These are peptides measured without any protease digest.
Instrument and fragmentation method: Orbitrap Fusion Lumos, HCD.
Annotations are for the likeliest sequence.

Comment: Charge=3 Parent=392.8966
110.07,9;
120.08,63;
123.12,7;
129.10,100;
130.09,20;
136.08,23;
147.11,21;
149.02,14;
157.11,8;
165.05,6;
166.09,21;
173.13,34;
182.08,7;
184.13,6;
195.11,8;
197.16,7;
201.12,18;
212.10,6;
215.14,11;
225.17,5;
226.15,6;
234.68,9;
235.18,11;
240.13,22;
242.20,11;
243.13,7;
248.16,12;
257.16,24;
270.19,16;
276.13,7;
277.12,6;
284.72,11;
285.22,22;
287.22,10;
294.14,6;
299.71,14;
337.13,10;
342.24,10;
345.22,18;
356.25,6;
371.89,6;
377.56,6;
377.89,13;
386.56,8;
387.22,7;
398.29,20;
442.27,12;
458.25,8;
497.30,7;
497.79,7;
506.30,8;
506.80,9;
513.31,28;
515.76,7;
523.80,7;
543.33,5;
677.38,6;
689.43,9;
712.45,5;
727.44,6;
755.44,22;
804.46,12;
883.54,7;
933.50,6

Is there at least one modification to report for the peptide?
Modifications to report: none.

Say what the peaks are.
y1 +F (166.09) | y2 +Q (294.14) | b2 +RI (270.19) | b3 +K (398.29) | b4 +D (513.31) | b4^2+ (257.16) | b6 +LE (755.44) | b7 +K (883.54) | b7^2+ (442.27) | b8^2+ +Q (506.30) | y2-H2O (276.13) | y2-NH3 (277.12) | b4-H2O^2+ (248.16) | b8-H2O^2+ (497.30) | b8-NH3^2+ (497.79) | a2 (242.20) | a6 (727.44) | prec-NH3^3+ (387.22) | imm. F (120.08)

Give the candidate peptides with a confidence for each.
RIKDLEKQF, 0.99

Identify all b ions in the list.
b2, b3, b4, b6, b7 and b8.

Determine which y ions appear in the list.
y1 and y2.

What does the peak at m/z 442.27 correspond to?
The signal at m/z 442.27 corresponds to b7^2+, namely the first 7 residues (RIKDLEK), charge 2+.